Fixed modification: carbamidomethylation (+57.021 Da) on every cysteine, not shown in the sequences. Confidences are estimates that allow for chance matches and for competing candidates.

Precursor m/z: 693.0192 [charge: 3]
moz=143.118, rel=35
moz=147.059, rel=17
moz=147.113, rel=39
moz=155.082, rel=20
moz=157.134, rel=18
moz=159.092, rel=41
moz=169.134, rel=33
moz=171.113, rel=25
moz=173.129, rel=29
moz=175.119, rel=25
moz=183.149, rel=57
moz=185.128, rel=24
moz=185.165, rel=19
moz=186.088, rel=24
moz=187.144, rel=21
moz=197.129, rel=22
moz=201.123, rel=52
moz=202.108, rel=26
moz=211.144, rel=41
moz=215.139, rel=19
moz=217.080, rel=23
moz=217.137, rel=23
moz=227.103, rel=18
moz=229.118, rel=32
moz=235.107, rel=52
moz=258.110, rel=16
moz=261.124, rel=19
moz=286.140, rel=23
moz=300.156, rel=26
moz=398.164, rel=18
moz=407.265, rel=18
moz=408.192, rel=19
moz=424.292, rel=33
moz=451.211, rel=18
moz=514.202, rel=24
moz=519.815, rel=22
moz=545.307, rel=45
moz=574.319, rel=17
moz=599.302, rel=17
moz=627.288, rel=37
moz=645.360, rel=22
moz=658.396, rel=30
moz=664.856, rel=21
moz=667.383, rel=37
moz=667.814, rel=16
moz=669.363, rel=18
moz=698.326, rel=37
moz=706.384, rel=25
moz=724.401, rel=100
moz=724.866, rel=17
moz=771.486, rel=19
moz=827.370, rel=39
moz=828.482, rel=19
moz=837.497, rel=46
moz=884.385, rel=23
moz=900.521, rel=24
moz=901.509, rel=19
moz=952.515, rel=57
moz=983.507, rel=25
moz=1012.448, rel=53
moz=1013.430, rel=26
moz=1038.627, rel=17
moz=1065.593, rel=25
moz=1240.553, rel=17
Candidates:
1. FNDHIAEGQLDLGPYFIK: 99%
Calculated mass: 2076.0316 Da; Source protein: C2 domain-containing protein (Esi_0145_0010, D8LF87); Stretches of unproven order: F1-H4, P14-Y15, F16-I17
Interpreted peaks: 147.11 y1, 258.11 internal AEG, 286.14 internal DLG, 407.27 y3, 408.19 internal PYF, 514.20 b4, 627.29 b5, 667.38 y5, 698.33 b6, 724.40 y6, 827.37 b7, 837.50 y7, 884.39 b8, 952.52 y8, 1012.45 b9, 1065.59 y9, 1240.55 b11

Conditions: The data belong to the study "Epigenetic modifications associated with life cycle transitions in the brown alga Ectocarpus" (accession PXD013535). Material from Ectocarpus siliculosus was analysed. Sample conditions: strain: Ec32; material: histones from isolated nuclei; extract: acid-extracted histones, SDS-PAGE gel band, protease digest. The protease used was trypsin. Note that the data were acquired on Q Exactive HF-X with HCD fragmentation.